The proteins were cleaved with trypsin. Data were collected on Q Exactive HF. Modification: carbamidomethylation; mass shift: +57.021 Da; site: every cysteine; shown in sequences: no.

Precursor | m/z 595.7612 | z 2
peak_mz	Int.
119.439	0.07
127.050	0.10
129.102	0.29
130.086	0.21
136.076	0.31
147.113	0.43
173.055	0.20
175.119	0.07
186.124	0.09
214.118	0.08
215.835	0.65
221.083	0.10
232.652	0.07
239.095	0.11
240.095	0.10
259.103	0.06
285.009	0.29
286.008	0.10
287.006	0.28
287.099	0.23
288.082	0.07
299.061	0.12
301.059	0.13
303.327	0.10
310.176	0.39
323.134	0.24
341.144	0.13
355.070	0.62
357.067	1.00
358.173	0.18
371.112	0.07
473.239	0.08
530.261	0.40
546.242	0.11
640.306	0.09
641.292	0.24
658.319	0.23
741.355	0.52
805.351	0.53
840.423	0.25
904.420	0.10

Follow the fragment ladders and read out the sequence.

From precursor m/z 595.7612 and charge 2+, the neutral mass comes to 1189.508 Da.

y-ion series, C-terminus onward, starting at 19.018 (water plus a proton):
y1 147.113: +128.095 = K
y2 310.176: +163.063 = Y
y3 473.239: +163.063 = Y
y4 530.261: +57.022 = G
y5 658.319: +128.058 = Q
y6 805.351: +147.032 = M(+15.99)
y7 904.420: +99.069 = V
Difference between MH+ and the last y ion: 286.10 = unidentified residues

From the N-terminus, the b series, with one proton (1.007) as its origin:
b2 173.055: +172.048 = a gap that fits D + G (order open)
b3 287.099: +114.044 = N

Sequence with mass gaps: (172.048 Da)NVM(+15.99)QGYYK.

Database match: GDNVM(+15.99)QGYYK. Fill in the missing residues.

172.048: GD, 172.048 by calculation
Peptide mass: 1189.507 Da (calculated).

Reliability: 0.99
Fragment annotation:
- 147.113: y1 +K
- 310.176: y2 +Y
- 473.239: y3 +Y
- 530.261: y4 +G
- 658.319: y5 +Q
- 805.351: y6 +M(+15.99)
- 904.420: y7 +V
- 173.055: b2 +GD
- 287.099: b3 +N
- 129.102: y1-H2O
- 130.086: y1-NH3
- 641.292: y5-NH3
- 741.355: y6-CH4SO
- 840.423: y7-CH4SO
- 259.103: a3
- 136.076: Imm-Y